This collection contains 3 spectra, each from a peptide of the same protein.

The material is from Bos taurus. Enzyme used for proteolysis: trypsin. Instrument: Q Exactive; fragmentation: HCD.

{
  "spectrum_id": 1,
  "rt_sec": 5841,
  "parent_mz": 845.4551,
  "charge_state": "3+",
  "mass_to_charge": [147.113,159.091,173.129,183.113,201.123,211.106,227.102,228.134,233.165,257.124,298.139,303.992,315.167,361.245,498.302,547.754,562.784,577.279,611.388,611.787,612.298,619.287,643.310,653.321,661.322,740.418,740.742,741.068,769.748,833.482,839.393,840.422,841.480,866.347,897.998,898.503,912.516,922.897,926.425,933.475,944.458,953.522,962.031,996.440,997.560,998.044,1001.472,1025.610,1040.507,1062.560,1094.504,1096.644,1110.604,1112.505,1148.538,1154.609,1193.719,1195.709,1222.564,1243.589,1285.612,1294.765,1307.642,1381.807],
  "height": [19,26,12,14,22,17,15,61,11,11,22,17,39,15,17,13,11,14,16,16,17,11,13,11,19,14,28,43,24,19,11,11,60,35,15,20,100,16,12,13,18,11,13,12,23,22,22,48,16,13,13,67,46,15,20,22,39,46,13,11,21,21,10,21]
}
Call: LNSPEAQEGNLSVVALATELHTIK
Est. probability: 0.99
Also possible: none
Assignments: 147.113 -> y1; 361.245 -> y3; 498.302 -> y4; 611.388 -> y5; 740.418 -> y6; 841.480 -> y7; 912.516 -> y8; 1025.610 -> y9; 1096.644 -> y10; 1195.709 -> y11; 1294.765 -> y12; 1381.807 -> y13; 833.482 -> y16++; 897.998 -> y17++; 962.031 -> y18++; 997.560 -> y19++; 1110.604 -> y21++; 769.748 -> y22+++; 228.134 -> b2; 315.167 -> b3; 612.298 -> b6; 926.425 -> b9; 953.522 -> y18-NH3++; 211.106 -> b2-NH3; 298.139 -> b3-NH3; 1222.564 -> b12-H2O; 173.129 -> internal LS-CO; 183.113 -> internal LS-H2O; 201.123 -> internal LS; 227.102 -> internal PE; 898.503 -> y17++ isotope

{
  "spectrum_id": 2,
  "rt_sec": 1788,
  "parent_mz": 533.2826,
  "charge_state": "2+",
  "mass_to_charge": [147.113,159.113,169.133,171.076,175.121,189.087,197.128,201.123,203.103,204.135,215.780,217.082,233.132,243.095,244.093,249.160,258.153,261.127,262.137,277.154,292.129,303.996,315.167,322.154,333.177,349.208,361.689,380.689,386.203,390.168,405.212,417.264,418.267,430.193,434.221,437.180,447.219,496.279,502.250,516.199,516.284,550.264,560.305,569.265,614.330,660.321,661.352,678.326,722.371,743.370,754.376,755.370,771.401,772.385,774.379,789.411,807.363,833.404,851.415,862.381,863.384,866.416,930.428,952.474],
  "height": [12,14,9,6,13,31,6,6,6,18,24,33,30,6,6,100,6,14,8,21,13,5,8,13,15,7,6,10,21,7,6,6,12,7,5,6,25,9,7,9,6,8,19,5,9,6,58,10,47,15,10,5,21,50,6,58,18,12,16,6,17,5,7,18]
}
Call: LYQTLNEGK
Est. probability: 0.99
Also possible: none
Assignments: 147.113 -> y1; 204.135 -> y2; 333.177 -> y3; 447.219 -> y4; 560.305 -> y5; 661.352 -> y6; 789.411 -> y7; 952.474 -> y8; 277.154 -> b2; 405.212 -> b3; 315.167 -> y3-H2O; 430.193 -> y4-NH3; 771.401 -> y7-H2O; 772.385 -> y7-NH3; 386.203 -> y7-H2O++; 249.160 -> a2; 244.093 -> internal NE; 292.129 -> internal YQ
Further peaks fit a co-eluting peptide: M[Oxidation]LEQLDM[Oxidation]R/2 at m/z 534.25, with 175.121 -> y1; 261.127 -> b2; 322.154 -> y2; 390.168 -> b3; 437.180 -> y3; 550.264 -> y4; 678.326 -> y5; 807.363 -> y6

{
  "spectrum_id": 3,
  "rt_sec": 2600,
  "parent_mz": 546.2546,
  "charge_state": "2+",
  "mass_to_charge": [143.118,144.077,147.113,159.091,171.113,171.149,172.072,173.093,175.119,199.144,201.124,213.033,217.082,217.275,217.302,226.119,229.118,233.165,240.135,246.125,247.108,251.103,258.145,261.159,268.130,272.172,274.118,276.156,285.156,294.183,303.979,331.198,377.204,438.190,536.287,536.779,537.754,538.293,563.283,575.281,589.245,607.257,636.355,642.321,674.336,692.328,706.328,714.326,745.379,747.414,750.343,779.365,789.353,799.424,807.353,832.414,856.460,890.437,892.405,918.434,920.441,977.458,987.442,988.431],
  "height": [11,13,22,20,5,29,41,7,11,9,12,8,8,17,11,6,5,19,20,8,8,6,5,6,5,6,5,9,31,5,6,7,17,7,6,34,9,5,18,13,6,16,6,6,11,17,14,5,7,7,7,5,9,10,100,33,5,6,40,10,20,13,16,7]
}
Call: NGIDEWTEK
Est. probability: 0.99
Also possible: none
Assignments: 147.113 -> y1; 276.156 -> y2; 377.204 -> y3; 563.283 -> y4; 692.328 -> y5; 807.353 -> y6; 920.441 -> y7; 977.458 -> y8; 172.072 -> b2; 285.156 -> b3; 258.145 -> y2-H2O; 268.130 -> b3-NH3; 144.077 -> a2; 159.091 -> imm W

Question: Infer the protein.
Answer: Nesprin-2 (SYNE2, F1MF78).